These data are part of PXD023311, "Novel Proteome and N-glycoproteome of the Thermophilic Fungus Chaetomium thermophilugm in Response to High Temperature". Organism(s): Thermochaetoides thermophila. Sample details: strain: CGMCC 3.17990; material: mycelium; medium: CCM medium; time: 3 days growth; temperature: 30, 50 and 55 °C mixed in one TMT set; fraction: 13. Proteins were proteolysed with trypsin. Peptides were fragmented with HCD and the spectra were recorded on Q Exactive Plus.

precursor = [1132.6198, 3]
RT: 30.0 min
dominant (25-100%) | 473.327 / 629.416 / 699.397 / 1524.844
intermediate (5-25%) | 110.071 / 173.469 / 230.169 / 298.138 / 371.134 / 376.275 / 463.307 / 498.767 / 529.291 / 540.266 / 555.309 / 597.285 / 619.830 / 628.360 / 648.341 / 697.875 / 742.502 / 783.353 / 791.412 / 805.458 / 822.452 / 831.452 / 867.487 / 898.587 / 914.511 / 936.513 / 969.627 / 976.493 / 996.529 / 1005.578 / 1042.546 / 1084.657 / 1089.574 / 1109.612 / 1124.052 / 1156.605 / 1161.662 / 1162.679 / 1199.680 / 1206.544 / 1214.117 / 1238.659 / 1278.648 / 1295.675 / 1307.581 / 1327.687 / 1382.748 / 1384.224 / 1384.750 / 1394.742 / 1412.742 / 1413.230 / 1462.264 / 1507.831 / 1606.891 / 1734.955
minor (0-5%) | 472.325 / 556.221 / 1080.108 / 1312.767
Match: [TMT6plex]-GNQVAPAELEGVLVQHPDIDDAGVIGVPK[TMT6plex], 99%
Elemental formula: C145[13C]8H249N37[15N]2O47 | Precursor neutral mass: 3394.838 Da | Residues whose order the peaks leave open: G1-Q3, P6-A7, P17-D18, G23-V24
Assignments: y(2) at 473.327, b(5) at 699.397, y(13) at 1524.844, y(4) at 629.416, b(4) at 628.360, b(8) at 996.529, imm H at 110.071, b(12) at 1394.742, y(5) at 742.502, b(3) at 529.291, tag ion at 230.169, y(8) at 969.627, b(11) at 1295.675, internal-PAELEG at 597.285, b(13) at 1507.831, b(10) at 1238.659, b(16)^2 at 936.513, b(11)-NH3 at 1278.648, y(14)^2 at 831.452, y(9) at 1084.657, b(25)^2 at 1384.224, y(25)^2 at 1384.750, b(7) at 867.487, b(21)^2 at 1214.117, y(7) at 898.587, b(9) at 1109.612, b(24)^2 at 1327.687, y(1) at 376.275, b(27)^2 at 1462.264, b(20)^2 at 1156.605, b(18)^2 at 1042.546, internal-PAELE at 540.266, b(26)^2 at 1412.742, internal-PAE at 298.138, b(14) at 1606.891, y(14)-H2O^2 at 822.452, y(10) at 1199.680, b(15) at 1734.955, internal-PDIDD at 556.221, y(11) at 1312.767